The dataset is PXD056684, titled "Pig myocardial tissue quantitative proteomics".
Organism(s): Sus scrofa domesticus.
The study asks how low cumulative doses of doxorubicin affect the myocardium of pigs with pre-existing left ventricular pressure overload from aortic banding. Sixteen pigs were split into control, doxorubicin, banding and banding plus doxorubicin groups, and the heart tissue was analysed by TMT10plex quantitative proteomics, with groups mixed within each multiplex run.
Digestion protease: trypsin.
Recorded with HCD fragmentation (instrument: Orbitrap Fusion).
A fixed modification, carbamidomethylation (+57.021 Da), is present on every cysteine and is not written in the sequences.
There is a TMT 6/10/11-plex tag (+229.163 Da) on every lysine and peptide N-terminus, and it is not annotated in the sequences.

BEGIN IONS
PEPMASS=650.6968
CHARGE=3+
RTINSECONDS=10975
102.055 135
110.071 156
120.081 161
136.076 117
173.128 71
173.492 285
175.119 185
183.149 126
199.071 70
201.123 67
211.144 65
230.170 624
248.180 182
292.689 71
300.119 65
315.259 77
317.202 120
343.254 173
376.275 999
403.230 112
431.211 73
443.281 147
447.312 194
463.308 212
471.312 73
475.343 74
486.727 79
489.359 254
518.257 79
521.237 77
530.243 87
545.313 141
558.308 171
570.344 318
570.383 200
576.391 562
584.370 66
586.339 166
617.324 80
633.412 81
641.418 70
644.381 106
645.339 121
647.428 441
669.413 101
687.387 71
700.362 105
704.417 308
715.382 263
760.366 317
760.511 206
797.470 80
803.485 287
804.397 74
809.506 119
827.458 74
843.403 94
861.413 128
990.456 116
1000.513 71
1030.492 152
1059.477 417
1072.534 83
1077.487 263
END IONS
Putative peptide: NVN[Deamidated]SDTESILASLK
ID confidence: probable, 95%
Other contenders: N[Deamidated]VNSDTESILASLK [outside chance, 5%]
Localization is not certain.
Mass error: -1.9 ppm
Intensity explained: 46%
Precursor neutral mass: 1949.069 Da
Order taken from the database: N1-V2
Interpreted peaks for the first candidate: Imm-E 102.055, intact tag 230.170, y1 376.275, int(TESI) 431.211, b2 443.281, y2 489.359, b3 558.308, y3 576.391, b4 645.339, y4 647.428, b5 760.366, y5 760.511, b6-18 843.403, b6 861.413, b7 990.456, b8-18 1059.477, b8 1077.487